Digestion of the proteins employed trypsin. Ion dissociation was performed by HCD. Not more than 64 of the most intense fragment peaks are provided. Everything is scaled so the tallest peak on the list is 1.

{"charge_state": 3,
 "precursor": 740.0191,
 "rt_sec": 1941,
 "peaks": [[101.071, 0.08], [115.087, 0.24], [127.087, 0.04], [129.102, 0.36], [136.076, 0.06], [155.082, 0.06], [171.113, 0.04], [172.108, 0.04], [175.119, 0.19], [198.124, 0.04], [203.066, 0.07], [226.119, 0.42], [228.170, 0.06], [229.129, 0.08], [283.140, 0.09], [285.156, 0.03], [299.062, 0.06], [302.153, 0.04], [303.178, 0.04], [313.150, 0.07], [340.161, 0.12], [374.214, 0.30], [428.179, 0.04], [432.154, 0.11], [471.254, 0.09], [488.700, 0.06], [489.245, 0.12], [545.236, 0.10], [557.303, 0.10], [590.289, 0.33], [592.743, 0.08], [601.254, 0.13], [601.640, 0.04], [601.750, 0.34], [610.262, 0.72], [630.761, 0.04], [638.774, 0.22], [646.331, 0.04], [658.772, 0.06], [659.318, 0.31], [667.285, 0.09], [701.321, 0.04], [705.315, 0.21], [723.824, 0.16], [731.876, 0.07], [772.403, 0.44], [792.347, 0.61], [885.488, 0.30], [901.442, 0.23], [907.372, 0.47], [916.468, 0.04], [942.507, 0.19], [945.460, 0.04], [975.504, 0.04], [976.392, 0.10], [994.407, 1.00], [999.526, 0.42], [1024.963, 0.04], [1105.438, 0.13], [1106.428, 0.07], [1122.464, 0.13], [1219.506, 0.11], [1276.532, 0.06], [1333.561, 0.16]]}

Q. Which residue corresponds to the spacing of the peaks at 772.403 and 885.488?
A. Here the gap is 113.085, a match for leucine or isoleucine (L/I) with its residue mass of 113.084.

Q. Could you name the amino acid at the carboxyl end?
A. R, arginine.

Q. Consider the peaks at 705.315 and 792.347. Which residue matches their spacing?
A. Between the peaks lies a gap of 87.032, matching serine (S), for which the residue mass is 87.032.

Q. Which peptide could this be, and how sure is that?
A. VKGADGMILGGPQSDSDTDAQR
Chance of being right: 0.99

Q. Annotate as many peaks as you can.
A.
ion	m/z
imm Q	101.071
int(GP-CO)	127.087
int(GP)	155.082
int(LG)	171.113
y(1)	175.119
int(PQ-CO)	198.124
int(SD)	203.066
int(PQ)	226.119
b(2)	228.170
int(GPQ)	283.140
int(GMI)	302.153
y(2)	303.178
int(PQS)	313.150
int(GGPQ)	340.161
y(3)	374.214
int(PQSD)	428.179
b(5)	471.254
y(9)-H2O²⁺	488.700
y(4)	489.245
y(5)	590.289
y(11)-H2O²⁺	601.254
y(11)-NH3²⁺	601.750
y(11)²⁺	610.262
y(12)²⁺	638.774
y(13)-NH3²⁺	658.772
b(7)	659.318
y(13)²⁺	667.285
y(6)	705.315
y(14)²⁺	723.824
b(8)	772.403
y(7)	792.347
b(9)	885.488
y(8)	907.372
b(10)	942.507
y(9)-H2O	976.392
y(9)	994.407
b(11)	999.526
y(10)-NH3	1105.438
y(10)	1122.464
y(12)	1276.532
y(13)	1333.561

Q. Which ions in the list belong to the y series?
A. y1, y2, y3, y4, y5, y6, y7, y8, y9, y10, y11, y12, y13 and y14.

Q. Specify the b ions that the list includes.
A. b2, b5, b7, b8, b9, b10 and b11.